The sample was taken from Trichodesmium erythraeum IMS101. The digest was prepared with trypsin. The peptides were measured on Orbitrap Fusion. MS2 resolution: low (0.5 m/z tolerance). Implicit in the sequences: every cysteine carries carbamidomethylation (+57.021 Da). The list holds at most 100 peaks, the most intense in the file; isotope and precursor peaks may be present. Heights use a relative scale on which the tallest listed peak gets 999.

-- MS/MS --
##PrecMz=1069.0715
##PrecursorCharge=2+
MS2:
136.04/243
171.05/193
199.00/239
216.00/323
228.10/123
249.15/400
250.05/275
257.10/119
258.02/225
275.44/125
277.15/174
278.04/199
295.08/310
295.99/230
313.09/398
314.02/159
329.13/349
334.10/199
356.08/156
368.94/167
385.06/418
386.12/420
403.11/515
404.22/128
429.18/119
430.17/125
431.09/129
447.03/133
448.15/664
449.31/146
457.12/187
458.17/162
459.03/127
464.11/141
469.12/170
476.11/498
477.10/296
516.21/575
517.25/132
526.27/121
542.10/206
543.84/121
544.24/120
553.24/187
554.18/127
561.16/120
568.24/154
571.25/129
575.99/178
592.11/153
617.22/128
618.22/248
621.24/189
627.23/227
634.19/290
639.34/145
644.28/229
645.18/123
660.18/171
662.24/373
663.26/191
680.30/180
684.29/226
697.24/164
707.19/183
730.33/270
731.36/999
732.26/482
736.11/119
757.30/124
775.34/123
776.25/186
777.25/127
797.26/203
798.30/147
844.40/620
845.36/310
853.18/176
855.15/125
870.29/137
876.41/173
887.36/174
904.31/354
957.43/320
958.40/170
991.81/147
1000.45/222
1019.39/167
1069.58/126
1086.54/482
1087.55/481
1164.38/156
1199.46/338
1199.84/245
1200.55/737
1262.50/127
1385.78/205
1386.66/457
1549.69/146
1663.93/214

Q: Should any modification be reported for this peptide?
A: Modifications to report: none.

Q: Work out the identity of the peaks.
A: y6 = 731.36; y7 = 844.40; y4 = 516.21; y3 = 403.11; y6 M+1 = 732.26; y9 = 1086.54; y3-NH3 = 386.12; y3-H2O = 385.06; a2 = 249.15; y10 = 1199.46; y8 = 957.43; y7 M+1 = 845.36; imm(Y) = 136.04; y5 = 644.28; y5-NH3 = 627.23; y2-NH3 = 258.02; y11 = 1385.78; b4-H2O = 457.12; b2 = 277.15; y8 M+1 = 958.40; b3-H2O = 356.08; y4 M+1 = 517.25; b5-H2O = 571.25; y3 M+1 = 404.22; y5 M+1 = 645.18; y9 2+ = 543.84; a5 = 561.16; y2-H2O = 257.10

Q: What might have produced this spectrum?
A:
1) IYPTNYWLEIISQLQQK (0.99)

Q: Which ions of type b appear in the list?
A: b2.